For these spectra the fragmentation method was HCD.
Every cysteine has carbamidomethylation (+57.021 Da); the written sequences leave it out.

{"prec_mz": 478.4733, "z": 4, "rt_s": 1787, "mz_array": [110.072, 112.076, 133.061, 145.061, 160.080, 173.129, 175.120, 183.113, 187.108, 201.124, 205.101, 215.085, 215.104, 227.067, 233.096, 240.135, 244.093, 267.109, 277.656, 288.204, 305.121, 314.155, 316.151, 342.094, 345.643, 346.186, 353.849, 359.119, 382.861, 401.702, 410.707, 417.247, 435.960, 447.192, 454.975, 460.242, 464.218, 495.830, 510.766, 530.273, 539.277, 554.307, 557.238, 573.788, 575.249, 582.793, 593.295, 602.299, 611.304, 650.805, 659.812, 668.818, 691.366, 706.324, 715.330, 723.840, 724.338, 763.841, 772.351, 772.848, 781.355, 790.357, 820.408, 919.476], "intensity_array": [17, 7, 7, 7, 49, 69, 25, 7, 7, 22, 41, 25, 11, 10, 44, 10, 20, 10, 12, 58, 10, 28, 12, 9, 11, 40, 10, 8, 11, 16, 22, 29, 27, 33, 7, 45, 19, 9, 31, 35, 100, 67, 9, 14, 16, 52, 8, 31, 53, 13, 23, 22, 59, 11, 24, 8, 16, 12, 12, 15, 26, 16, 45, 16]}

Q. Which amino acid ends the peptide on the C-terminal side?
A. Arginine (R)

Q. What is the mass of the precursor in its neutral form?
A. Neutral mass = 4 × (m/z − 1.00728) = 1909.864 Da.

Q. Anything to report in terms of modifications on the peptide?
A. Negative.

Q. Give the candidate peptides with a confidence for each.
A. MTVDQDGSGTVEHHELR
Conf.: firm
Lower-ranked matches: nothing close

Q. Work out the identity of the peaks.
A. H immonium 110.072, int(GS) 145.061, int(TV-CO) 173.129, y(1) 175.120, int(TV-H2O) 183.113, int(VD-CO) 187.108, int(TV) 201.124, a(2) 205.101, b(2)-H2O 215.085, int(VD) 215.104, b(2) 233.096, int(DQ) 244.093, int(EH) 267.109, y(4)^2 277.656, y(2) 288.204, b(3)-H2O 314.155, int(TVD) 316.151, y(5)^2 346.186, int(DQD) 359.119, y(6)-H2O^2 401.702, y(6)^2 410.707, y(3) 417.247, b(4) 447.192, y(7)^2 460.242, y(8)^2 510.766, y(9)-H2O^2 530.273, y(9)^2 539.277, y(4) 554.307, b(5)-H2O 557.238, y(10)-H2O^2 573.788, b(5) 575.249, y(10)^2 582.793, y(11)-H2O^2 602.299, y(11)^2 611.304, y(12)-H2O^2 659.812, y(12)^2 668.818, y(5) 691.366, y(13)-H2O^2 723.840, y(13)-NH3^2 724.338, y(14)-H2O^2 781.355, y(14)^2 790.357, y(6) 820.408, y(7) 919.476

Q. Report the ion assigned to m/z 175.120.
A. m/z 175.120 is y(1): the last residue (R), charge 1+.

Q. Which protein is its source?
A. Grancalcin (GCA, P28676), residues 129 to 145.

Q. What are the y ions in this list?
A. y1, y2, y3, y4, y5, y6, y7, y8, y9, y10, y11, y12 and y14.

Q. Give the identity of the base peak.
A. The peak at m/z 539.277 is y(9)^2: the last 9 residues (GTVEHHELR), charge 2+.